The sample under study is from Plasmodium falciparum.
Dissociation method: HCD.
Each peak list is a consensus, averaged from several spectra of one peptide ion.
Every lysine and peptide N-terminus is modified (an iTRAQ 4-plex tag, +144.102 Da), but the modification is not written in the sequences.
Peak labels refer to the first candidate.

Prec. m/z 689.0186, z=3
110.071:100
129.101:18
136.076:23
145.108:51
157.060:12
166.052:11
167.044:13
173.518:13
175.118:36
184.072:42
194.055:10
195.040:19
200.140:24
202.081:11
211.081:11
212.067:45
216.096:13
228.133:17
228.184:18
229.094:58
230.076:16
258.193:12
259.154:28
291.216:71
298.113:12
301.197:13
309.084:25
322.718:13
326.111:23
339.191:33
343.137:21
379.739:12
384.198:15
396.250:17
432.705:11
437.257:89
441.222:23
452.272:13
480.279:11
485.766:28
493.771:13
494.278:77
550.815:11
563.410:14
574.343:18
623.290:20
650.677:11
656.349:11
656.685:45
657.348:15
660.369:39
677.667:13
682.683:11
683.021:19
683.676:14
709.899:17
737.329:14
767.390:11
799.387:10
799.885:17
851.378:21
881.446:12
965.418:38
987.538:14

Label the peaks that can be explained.
y1 +R (175.118); y5 (623.290); y6 +N (737.329); y7 +N (851.378); y8 +N (965.418); b3^2 +KIN (322.718); b4^2 +N (379.739); b5^2 +D (437.257); b6 +N (987.538); b6^2 (494.278); b7^2 +I (550.815); b6-17^2 (485.766); b9-17^2 (656.349); precursor-18^3 (683.021); internal NNN (343.137); imm. Y (136.076); intact tag (145.108)

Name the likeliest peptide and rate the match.
KINNDNINNNGNNYR [almost certain]

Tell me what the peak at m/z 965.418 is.
m/z 965.418 is due to y8, that is, the last 8 residues (NNNGNNYR), charge 1+.

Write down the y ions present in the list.
y1, y5, y6, y7 and y8.

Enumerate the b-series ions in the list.
b3, b4, b5, b6 and b7.